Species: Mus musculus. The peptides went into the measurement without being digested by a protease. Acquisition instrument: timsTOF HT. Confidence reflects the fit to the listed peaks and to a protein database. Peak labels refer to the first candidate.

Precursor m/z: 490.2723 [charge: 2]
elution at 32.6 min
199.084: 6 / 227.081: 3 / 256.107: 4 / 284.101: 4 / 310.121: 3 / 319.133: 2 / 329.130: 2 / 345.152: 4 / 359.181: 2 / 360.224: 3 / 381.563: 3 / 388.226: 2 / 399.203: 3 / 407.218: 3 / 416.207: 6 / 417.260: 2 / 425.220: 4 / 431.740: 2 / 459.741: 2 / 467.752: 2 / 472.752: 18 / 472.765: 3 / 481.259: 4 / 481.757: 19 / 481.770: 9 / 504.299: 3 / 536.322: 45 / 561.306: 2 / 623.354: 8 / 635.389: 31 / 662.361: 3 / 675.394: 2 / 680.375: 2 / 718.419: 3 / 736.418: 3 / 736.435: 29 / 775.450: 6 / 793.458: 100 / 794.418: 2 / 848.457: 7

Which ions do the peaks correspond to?
y4: 536.322
y5: 635.389
y6: 736.435
y7: 793.458
b3: 345.152
b7: 848.457
y6-H2O: 718.419
y7-H2O: 775.450
y7-H2O++: 388.226
b7-NH3++: 416.207
prec-H2O++: 481.259
prec-NH3++: 481.757

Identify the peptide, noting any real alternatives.
* WGTVFRTL (secure)

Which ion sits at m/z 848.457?
The peak at m/z 848.457 is assigned to b7, which represents the first 7 residues (WGTVFRT), charge 1+.

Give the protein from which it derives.
Phenylalanine-4-hydroxylase (Pah, P16331), residues 187 to 194.